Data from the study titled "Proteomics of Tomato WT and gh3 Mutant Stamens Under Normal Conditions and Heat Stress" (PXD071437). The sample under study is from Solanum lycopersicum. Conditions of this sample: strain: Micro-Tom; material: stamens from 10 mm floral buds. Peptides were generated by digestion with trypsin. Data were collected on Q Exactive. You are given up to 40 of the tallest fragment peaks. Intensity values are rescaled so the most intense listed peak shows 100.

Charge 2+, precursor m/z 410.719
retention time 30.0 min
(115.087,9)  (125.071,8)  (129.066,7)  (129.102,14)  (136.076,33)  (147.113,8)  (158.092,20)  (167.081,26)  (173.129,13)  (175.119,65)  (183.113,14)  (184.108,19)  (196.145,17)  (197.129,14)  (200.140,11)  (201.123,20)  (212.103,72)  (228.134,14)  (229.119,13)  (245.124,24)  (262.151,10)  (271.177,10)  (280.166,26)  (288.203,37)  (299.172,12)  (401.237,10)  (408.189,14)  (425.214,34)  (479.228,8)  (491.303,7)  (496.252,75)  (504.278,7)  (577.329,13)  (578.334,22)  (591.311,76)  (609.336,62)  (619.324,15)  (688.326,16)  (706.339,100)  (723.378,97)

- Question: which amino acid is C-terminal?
  Arginine [R].

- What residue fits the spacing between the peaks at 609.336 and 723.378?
  A difference of 114.042 is observed; it matches asparagine (N), residue mass 114.043.

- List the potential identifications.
  PNIAYSR [confident, 99%]

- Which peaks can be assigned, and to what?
  - 723.378: y6
- 496.252: y4
- 212.103: b2
- 175.119: y1
- 609.336: y5
- 425.214: y3
- 136.076: imm. Y
- 245.124: y2-NH3
- 158.092: y1-NH3
- 184.108: a2
- 228.134: internal-NI
- 408.189: y3-NH3
- 299.172: internal-NIA
- 200.140: internal-NI-CO
- 262.151: y2
- 479.228: y4-NH3

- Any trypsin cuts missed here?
  None were missed.

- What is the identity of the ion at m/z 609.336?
  m/z: 609.336 | Ion: y5 | Description: the last 5 residues (IAYSR), charge 1+

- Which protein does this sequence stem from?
  Wound-induced proteinase inhibitor 2 (P05119), residues 91 to 97 (shared; other genes: 4).

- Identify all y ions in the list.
  y1, y2, y3, y4, y5 and y6.